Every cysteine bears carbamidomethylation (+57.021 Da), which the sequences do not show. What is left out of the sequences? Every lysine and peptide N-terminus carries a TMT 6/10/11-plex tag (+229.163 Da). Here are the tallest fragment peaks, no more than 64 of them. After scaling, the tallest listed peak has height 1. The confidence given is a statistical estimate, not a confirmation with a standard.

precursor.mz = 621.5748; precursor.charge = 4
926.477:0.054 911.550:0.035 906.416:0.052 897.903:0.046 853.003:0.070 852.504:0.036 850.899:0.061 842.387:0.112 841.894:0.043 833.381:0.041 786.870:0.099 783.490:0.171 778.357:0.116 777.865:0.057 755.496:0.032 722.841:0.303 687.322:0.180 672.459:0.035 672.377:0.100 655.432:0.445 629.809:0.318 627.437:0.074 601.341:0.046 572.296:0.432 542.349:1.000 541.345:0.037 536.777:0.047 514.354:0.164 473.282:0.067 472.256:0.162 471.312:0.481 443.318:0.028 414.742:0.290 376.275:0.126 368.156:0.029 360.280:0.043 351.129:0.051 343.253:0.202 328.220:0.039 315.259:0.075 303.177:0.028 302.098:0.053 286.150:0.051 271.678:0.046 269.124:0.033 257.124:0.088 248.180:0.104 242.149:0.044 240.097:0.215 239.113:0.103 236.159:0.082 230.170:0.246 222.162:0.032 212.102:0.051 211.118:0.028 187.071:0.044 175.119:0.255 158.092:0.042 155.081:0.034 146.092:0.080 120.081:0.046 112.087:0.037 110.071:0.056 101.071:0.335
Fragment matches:
  175.119 y1
  303.177 y2
  473.282 y4
  601.341 y5
  672.377 y6
  414.742 y7^2
  472.256 y8^2
  536.777 y9^2
  572.296 y10^2
  629.809 y11^2
  687.322 y12^2
  722.841 y13^2
  786.870 y14^2
  850.899 y15^2
  343.253 b1
  471.312 b2
  542.349 b3
  655.432 b4
  783.490 b5
  911.550 b6
  158.092 y1-NH3
  286.150 y2-NH3
  926.477 y8-NH3
  777.865 y14-H2O^2
  778.357 y14-NH3^2
  841.894 y15-H2O^2
  842.387 y15-NH3^2
  906.416 y16-NH3^2
  315.259 a1
  443.318 a2
  514.354 a3
  627.437 a4
  755.496 a5
  187.071 int AD
  242.149 int LQ
  257.124 int QQ
  302.098 int ADD
  101.071 immonium Q
  112.087 immonium R-NH3
  230.170 intact tag
Peptide candidates:
#1 IQALQQQADDAEDRAQGLQR | high, 99%
Molecular formula: C99[13C]4H172N33[15N]O37
Explained intensity: 82%
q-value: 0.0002
From protein: Tropomyosin alpha-4 chain (Tpm4, Q6IRU2)
Residues: 14-33
Species: Mus musculus
Neutral mass: 2482.270 Da

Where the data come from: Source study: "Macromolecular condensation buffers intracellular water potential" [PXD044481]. Taxon: Mus musculus. The sample: material: primary lung fibroblasts; tmt channels: control, hypoosmotic, hyperosmotic, low temperature, high temperature (duplicates) mixed in one run. Digestion of the proteins employed trypsin. Fragmentation was carried out by HCD, with Q Exactive as the instrument.